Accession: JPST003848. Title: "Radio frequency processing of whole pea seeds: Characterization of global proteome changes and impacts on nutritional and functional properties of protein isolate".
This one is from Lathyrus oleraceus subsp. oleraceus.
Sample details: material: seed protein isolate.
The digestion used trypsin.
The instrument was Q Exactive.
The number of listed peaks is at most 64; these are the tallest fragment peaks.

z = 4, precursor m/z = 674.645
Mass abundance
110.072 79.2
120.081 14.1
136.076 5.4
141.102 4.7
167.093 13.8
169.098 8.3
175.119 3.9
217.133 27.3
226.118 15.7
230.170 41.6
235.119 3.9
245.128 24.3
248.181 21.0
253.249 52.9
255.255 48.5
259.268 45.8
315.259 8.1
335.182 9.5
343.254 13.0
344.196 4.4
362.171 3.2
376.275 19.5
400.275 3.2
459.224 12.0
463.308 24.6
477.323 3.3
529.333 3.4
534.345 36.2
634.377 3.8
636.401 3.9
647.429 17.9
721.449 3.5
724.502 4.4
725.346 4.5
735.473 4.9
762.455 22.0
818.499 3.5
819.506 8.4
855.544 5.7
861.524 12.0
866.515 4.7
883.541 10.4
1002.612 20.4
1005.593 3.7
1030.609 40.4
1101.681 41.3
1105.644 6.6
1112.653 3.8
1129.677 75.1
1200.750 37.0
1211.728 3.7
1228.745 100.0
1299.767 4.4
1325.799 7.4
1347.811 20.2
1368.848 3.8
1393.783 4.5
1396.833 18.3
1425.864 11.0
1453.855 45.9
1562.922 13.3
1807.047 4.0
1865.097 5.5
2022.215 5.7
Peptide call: [TMT6plex]-LRPGVMFVVPAGHPFVN[Deamidated]IASK[TMT6plex] (high)
Modified residues: a TMT 6/10/11-plex tag on the N-terminus, deamidation on N17 and a TMT 6/10/11-plex tag on K21 | Formula: C121[13C]8H205N29[15N]2O29S | Theoretical neutral mass: 2694.5449 Da | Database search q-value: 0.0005 | Protein match: p54 protein (p54, O49927) | Organism: Pisum sativum | Precursor neutral mass: 2694.551 Da | Residues the ladder does not order: R2-M6, P14-F15
Fragment annotation: 110.072 H immonium, 120.081 F immonium, 141.102 int PA-CO, 169.098 int PA, 217.133 int PF-CO, 226.118 int PAG, 230.170 tag ion, 235.119 int HP, 245.128 int PF, 315.259 a1, 343.254 b1, 344.196 int PFV, 362.171 int FVN[Deamidated], 376.275 y1, 459.224 int PFVN[Deamidated], 463.308 y2, 534.345 y3, 636.401 b4-NH3, 647.429 y4, 735.473 b5-NH3, 762.455 y5, 855.544 a6, 861.524 y6, 866.515 b6-NH3, 883.541 b6, 1002.612 a7, 1030.609 b7, 1101.681 a8, 1105.644 y8, 1112.653 b8-NH3, 1129.677 b8, 1200.750 a9, 1211.728 b9-NH3, 1228.745 b9, 1325.799 b10, 1396.833 b11, 1425.864 a12, 1453.855 b12